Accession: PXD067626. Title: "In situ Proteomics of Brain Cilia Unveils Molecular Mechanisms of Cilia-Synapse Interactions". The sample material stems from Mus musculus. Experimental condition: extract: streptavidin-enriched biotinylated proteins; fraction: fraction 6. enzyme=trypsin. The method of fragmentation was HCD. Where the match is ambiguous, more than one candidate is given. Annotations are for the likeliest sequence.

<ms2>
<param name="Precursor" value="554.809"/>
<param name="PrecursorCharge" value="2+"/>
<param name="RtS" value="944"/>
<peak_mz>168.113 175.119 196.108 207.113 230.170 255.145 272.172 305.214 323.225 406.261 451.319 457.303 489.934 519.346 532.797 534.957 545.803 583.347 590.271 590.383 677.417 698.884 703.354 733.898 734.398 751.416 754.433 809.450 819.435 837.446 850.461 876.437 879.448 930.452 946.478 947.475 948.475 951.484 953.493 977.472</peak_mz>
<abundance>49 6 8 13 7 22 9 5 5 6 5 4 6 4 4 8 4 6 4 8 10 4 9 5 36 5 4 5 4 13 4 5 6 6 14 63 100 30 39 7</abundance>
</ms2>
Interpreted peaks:
175.119 y1 +R
272.172 y2 +P
590.271 y5 +ASC[Carbamidomethyl]
703.354 y6 +L
406.261 b1 +[TMTpro]-T
519.346 b2 +L
590.383 b3 +A
677.417 b4 +S
837.446 b5 +C[Carbamidomethyl]
255.145 y2-17
819.435 b5-18
809.450 a5
545.803 prec-18^2+
305.214 tag ion
Putative peptide: [TMTpro]-TLASC[Carbamidomethyl]PR (99%)
Modifications: a TMTpro tag on the N-terminus and carbamidomethylation on C5
Elemental formula: C40[13C]7H82N12[15N]2O14S
Explained intensity: 20%
Cleavages seen: 6 of 6
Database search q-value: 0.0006
Protein match: Geranylgeranyl transferase type-2 subunit alpha (Rabggta, Q9JHK4)
Organism: Mus musculus
Measured neutral mass: 1107.603 Da
Termini: one end was not made by the enzyme
Residues the ladder does not order: none